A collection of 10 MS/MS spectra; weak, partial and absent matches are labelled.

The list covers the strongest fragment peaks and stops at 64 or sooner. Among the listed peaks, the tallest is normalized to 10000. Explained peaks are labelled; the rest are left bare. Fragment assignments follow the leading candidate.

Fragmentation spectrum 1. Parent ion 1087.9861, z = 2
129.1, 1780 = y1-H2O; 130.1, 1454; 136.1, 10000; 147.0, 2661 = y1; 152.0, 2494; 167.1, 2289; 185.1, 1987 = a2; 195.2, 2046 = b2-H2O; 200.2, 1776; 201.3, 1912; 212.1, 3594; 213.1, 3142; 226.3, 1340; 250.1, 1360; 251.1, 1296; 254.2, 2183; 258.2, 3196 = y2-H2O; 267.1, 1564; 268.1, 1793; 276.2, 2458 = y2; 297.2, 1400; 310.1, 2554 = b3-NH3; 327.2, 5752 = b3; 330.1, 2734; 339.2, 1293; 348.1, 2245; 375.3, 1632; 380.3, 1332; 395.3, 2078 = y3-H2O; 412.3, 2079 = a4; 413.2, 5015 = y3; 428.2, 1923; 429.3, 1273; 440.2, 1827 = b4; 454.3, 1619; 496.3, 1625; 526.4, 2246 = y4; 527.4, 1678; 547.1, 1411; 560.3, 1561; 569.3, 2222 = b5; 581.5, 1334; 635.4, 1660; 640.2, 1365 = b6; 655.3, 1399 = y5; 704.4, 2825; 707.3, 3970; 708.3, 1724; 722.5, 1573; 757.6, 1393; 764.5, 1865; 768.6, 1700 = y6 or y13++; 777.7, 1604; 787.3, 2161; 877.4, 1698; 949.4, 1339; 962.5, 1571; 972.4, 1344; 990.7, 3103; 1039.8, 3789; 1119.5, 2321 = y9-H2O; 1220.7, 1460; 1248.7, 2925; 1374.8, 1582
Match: DPNIEALNGNSS[+79.9663]DIEIHEK [0.65]; or DPNIEALNGNS[+79.9663]SDIEIHEK [0.30]
The site of the modification is ambiguous.
Precursor neutral mass: 2173.958 Da

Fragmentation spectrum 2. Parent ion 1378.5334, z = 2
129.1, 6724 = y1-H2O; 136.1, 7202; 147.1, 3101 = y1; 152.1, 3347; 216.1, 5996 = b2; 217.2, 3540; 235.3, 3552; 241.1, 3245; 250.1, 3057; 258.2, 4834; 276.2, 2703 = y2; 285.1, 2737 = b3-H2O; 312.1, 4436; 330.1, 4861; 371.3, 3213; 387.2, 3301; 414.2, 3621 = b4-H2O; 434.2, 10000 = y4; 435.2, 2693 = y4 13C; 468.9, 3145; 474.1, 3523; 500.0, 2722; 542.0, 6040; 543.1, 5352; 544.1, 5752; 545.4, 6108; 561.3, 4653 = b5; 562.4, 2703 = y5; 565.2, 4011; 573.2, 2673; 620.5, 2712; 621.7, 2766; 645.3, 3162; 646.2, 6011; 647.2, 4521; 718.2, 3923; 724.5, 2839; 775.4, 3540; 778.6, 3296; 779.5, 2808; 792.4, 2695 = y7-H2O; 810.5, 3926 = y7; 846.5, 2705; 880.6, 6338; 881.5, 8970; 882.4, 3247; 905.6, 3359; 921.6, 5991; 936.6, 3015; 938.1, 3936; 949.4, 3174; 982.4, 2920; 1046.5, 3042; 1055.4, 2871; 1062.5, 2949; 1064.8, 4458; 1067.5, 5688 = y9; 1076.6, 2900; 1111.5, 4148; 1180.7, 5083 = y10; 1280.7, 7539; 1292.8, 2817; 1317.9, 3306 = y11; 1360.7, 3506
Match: SQSEEQSEAS[+79.9663]S[+79.9663]EHLEQFTQSAEK [0.40]; or SQS[+79.9663]EEQS[+79.9663]EASSEHLEQFTQSAEK [0.25]; or SQSEEQS[+79.9663]EASS[+79.9663]EHLEQFTQSAEK [0.10]; or SQSEEQS[+79.9663]EAS[+79.9663]SEHLEQFTQSAEK [0.10]
The site of the modification is ambiguous.
Precursor neutral mass: 2755.052 Da

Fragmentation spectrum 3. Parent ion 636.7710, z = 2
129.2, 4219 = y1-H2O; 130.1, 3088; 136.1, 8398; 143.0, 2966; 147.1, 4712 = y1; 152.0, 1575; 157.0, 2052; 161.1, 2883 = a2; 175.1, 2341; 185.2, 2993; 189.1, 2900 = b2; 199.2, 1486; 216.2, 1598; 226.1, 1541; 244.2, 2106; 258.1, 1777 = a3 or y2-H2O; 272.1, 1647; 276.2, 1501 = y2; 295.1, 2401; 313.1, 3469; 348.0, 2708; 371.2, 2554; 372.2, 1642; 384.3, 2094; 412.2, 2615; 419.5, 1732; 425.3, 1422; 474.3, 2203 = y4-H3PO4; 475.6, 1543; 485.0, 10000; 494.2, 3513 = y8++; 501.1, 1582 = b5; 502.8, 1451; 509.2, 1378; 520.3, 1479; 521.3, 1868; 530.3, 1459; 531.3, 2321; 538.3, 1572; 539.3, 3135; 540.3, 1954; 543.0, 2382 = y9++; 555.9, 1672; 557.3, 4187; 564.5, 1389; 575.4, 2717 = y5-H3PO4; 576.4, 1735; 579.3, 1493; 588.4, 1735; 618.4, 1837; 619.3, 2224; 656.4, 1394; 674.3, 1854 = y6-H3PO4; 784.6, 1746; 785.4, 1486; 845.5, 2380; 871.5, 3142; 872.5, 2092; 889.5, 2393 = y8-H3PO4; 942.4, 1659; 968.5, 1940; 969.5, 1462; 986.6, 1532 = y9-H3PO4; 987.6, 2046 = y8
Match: STPSQVTS[+79.9663]EEK [0.75]; or STPSQVT[+79.9663]SEEK [0.20]
The site of the modification is ambiguous.
Precursor neutral mass: 1271.527 Da

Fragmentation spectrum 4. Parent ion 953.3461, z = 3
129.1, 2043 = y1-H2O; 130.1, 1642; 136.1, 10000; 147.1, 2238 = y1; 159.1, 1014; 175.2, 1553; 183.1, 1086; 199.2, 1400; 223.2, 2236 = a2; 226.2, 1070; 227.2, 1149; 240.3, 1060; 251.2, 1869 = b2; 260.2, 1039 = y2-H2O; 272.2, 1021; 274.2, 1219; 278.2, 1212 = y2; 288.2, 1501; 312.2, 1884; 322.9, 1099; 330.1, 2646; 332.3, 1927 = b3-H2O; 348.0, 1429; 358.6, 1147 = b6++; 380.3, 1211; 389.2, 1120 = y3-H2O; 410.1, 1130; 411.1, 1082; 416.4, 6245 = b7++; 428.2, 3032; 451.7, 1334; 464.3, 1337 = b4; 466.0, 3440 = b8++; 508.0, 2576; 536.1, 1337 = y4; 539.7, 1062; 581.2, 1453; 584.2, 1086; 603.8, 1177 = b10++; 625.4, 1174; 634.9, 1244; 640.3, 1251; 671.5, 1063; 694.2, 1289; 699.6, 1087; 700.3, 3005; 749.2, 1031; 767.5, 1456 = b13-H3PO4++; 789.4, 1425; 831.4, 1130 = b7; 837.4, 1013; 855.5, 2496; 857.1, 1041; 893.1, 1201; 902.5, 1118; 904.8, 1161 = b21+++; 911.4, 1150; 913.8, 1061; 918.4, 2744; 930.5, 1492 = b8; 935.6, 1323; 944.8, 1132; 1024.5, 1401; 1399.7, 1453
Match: HIVNHDDVFEES[+79.9663]EELS[+79.9663]S[+79.9663]DEEMK [0.99]
Molecular formula: C109H167N28O54P3S; Calculated mass: 2857.0116 Da; Explained intensity: 31%; Backbone bonds with an ion: 9 of 21; Precursor neutral mass: 2857.016 Da

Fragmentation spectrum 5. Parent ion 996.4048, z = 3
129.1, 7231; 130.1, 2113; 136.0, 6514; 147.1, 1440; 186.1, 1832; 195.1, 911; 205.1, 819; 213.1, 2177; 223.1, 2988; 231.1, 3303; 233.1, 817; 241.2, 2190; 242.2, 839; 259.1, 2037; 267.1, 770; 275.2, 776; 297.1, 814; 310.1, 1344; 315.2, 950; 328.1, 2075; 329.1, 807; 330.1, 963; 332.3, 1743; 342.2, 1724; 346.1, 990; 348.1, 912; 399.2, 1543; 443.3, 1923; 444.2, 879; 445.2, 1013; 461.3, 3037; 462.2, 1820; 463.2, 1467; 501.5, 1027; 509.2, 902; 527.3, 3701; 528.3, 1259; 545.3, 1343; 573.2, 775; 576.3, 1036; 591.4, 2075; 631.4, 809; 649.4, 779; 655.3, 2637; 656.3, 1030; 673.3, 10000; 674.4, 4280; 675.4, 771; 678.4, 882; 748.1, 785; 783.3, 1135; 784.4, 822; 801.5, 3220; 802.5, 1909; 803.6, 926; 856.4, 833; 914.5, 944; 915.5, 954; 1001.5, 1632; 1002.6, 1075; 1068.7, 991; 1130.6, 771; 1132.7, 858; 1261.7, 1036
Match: none found
Precursor neutral mass: 2986.193 Da

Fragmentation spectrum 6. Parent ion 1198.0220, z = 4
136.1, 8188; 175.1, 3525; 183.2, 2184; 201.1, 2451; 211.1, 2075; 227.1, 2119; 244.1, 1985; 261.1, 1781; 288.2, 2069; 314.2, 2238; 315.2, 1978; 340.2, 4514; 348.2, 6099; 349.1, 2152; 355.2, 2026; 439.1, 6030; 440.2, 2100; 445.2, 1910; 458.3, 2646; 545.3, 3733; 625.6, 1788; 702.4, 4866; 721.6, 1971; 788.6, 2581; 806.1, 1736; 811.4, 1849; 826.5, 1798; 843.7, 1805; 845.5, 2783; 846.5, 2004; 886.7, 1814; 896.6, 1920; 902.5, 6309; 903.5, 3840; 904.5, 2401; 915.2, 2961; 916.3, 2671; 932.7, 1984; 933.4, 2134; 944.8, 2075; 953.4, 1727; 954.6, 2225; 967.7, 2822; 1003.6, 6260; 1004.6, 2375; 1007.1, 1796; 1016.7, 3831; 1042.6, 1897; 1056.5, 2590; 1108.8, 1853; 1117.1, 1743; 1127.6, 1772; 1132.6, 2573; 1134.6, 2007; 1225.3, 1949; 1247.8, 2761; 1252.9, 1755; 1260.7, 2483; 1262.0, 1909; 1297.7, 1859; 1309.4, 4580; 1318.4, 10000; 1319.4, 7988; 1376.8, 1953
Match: unknown
Precursor neutral mass: 4788.059 Da

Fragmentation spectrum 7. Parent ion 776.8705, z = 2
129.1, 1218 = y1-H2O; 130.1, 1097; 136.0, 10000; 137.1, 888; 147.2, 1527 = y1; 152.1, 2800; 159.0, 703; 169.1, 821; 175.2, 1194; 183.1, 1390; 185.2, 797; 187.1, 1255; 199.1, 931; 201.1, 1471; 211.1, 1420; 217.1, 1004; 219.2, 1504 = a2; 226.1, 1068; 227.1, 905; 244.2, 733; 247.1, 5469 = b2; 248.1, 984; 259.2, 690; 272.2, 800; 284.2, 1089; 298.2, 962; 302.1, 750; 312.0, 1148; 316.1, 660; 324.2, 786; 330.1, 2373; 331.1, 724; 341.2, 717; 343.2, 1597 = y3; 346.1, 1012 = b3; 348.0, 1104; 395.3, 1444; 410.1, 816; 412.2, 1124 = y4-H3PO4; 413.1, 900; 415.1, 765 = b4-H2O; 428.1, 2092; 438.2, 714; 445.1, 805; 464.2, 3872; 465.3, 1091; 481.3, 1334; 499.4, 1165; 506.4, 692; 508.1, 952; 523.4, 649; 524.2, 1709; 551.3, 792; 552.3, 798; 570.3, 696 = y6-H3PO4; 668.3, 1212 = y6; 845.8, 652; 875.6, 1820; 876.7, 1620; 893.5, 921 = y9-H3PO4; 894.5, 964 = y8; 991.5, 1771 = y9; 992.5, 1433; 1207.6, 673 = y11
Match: MDVSEPLIASS[+79.9663]PVK [0.90]; or MDVSEPLIAS[+79.9663]SPVK [0.10]
The site of the modification is ambiguous.
Molecular formula: C64H110N15O25PS; Calculated mass: 1551.7256 Da; Explained intensity: 23%; Backbone bonds with an ion: 7 of 13; Precursor neutral mass: 1551.726 Da

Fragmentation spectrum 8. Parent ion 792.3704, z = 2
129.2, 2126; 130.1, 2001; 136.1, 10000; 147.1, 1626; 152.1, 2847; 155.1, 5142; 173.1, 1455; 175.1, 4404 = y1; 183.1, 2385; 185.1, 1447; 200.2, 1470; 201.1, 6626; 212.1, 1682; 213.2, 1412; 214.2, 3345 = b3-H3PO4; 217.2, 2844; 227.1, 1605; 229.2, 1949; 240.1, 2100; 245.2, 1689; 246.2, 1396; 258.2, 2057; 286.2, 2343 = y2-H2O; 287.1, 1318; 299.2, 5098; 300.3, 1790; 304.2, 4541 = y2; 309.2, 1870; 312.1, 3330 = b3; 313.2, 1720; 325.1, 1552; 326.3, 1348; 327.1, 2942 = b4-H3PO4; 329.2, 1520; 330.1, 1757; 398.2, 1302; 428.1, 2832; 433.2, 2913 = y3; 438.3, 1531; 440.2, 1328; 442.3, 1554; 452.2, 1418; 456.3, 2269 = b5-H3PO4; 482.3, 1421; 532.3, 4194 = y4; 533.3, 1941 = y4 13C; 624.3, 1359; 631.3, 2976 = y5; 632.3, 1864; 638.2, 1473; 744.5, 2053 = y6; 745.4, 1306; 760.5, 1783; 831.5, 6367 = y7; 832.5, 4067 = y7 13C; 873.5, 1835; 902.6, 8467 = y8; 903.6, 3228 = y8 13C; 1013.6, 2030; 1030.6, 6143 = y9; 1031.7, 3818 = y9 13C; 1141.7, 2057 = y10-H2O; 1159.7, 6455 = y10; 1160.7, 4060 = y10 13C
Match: SGS[+79.9663]IEQASLVVEER [0.80]; or S[+79.9663]GSIEQASLVVEER [0.20]
The site of the modification is ambiguous.
Precursor neutral mass: 1582.726 Da

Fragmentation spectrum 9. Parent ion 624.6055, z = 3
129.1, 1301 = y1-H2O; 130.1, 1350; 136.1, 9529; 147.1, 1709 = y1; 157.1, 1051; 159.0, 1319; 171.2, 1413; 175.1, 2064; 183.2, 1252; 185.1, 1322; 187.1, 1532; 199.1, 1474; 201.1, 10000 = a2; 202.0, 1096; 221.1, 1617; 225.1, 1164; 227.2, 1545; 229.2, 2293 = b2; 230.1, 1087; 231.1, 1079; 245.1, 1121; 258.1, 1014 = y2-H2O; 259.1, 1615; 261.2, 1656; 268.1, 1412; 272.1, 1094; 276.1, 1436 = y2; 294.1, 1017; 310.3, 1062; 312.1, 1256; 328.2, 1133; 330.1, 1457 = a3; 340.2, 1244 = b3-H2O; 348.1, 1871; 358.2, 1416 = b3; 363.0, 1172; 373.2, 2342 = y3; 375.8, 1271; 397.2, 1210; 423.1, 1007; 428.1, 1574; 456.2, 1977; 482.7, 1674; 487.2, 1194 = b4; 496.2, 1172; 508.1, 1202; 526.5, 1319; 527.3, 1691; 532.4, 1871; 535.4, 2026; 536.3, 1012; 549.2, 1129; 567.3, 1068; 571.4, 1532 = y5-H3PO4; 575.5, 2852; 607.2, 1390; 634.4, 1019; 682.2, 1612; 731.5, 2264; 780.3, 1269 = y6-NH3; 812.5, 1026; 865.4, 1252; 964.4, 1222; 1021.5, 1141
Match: DLEEVTM[+15.9949]QLQDT[+79.9663]PEK [0.99]
Molecular formula: C74H123N18O34PS; Calculated mass: 1870.7907 Da; Explained intensity: 26%; Backbone bonds with an ion: 6 of 14; Precursor neutral mass: 1870.795 Da

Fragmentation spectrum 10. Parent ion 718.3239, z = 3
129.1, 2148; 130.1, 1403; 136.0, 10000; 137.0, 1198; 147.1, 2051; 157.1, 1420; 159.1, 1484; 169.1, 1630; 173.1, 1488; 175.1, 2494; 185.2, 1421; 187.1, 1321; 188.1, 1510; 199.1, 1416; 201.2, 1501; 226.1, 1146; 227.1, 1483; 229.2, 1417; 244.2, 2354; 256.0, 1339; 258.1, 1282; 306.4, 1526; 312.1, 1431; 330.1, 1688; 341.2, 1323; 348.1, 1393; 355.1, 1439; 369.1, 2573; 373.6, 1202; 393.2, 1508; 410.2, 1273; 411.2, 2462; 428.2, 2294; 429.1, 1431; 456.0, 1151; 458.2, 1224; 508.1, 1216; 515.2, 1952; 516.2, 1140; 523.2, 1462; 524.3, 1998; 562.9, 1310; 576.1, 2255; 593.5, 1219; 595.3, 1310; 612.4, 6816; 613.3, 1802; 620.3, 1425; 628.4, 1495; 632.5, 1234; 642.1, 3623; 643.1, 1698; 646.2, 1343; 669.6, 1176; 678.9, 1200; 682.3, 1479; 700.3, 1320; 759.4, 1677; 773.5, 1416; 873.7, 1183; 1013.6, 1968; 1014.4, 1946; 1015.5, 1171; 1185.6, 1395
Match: unidentified
Precursor neutral mass: 2151.950 Da

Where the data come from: Material from Mus musculus was analysed. Recorded on Orbitrap Fusion Lumos. The fragment scans are low resolution (about ±0.5 m/z).